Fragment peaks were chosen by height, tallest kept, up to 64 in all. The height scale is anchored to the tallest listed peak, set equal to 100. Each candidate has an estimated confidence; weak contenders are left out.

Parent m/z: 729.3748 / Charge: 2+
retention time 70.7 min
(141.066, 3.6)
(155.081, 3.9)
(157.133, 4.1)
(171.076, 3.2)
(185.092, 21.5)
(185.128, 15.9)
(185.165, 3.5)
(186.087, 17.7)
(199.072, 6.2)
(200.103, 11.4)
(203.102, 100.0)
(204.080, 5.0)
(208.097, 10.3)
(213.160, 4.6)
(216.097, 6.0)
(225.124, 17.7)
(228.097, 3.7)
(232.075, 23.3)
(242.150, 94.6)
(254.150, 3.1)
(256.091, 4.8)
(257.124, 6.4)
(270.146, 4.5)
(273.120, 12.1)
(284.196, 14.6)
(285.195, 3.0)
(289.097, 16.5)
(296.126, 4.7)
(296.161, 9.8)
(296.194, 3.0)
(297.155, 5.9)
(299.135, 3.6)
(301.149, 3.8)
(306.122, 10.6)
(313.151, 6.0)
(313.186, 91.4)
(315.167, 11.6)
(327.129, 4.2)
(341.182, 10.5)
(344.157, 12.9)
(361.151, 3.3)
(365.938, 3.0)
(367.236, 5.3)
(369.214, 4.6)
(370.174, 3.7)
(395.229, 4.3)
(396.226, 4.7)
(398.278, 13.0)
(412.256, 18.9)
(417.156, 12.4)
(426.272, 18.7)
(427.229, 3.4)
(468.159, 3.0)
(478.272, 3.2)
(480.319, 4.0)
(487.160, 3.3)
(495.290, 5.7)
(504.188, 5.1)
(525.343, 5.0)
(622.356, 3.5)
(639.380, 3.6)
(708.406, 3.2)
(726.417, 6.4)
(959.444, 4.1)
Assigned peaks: 157.133 [internal AL-CO], 185.092 [y2-H2O], 185.128 [internal AL], 185.165 [internal LV-CO], 186.087 [internal GQ], 200.103 [internal QA], 203.102 [y2], 204.080 [internal C[+57.0215]A-CO], 213.160 [internal LV], 216.097 [internal QS], 225.124 [b2-NH3], 232.075 [internal C[+57.0215]A], 242.150 [b2], 257.124 [internal AGQ], 273.120 [internal GQS], 284.196 [internal ALV], 285.195 [a3], 289.097 [internal C[+57.0215]AG], 296.161 [b3-NH3], 297.155 [internal NSL-H2O], 301.149 [internal VNS], 313.151 [y3-H2O], 313.186 [b3], 315.167 [internal NSL], 344.157 [internal AGQS], 361.151 [internal SLC[+57.0215]], 370.174 [y4-H2O], 398.278 [a4], 412.256 [internal QALV], 417.156 [internal C[+57.0215]AGQ], 426.272 [b4], 525.343 [b5], 622.356 [b6-NH3], 639.380 [b6], 708.406 [b7-H2O], 726.417 [b7]
Likeliest peptide: LQALVNSLC[+57.0215]AGQSP
Reliability: 99%
Modifications: carbamidomethylation on C9
Elemental formula: C61H104N18O21S
Mass error: +0.4 ppm
Matched intensity: 82%
Backbone bonds with an ion: 7 of 13
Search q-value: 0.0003
Protein match: Nicotinate phosphoribosyltransferase (NAPRT, Q6XQN6)
Stretches of unproven order: L1-Q2, L8-Q12, S13-P14

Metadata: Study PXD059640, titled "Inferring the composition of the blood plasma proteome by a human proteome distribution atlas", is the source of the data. The sample is from Homo sapiens. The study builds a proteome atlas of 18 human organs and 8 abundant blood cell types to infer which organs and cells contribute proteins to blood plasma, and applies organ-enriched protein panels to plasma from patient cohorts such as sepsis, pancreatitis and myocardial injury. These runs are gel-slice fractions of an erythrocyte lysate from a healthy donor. The digest was prepared with trypsin. MS2 spectra: HCD, acquired on Q Exactive.